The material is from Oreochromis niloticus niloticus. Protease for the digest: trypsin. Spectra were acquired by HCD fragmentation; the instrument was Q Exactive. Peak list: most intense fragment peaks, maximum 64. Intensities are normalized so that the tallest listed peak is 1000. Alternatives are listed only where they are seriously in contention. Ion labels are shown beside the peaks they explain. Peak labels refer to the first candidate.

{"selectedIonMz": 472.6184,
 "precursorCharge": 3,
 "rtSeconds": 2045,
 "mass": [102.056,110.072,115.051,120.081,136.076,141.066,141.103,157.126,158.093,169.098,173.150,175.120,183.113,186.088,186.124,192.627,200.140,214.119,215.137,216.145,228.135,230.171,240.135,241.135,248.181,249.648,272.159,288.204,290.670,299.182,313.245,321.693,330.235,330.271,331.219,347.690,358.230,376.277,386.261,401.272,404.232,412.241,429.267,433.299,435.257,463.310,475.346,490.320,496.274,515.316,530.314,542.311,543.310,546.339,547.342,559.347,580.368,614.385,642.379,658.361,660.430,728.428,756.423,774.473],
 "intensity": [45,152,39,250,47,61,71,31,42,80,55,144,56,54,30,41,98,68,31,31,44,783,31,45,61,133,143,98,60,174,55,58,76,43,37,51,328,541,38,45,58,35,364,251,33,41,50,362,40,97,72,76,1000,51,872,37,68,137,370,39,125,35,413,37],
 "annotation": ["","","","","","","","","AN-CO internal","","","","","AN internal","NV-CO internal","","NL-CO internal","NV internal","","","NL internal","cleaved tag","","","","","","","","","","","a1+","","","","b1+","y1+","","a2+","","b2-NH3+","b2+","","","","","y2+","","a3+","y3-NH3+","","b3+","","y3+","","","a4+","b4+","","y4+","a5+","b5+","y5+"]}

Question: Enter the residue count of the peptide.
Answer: Residues: 9.

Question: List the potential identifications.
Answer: (tmt)-QANVNLGNK(tmt) (confidence 0.99)

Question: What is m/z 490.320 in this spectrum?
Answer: That peak, m/z 490.320, is y2+: the last 2 residues (NK), charge 1+.

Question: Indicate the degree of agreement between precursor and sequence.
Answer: Calculated m/z 472.6172 implies an error of +2.5 ppm.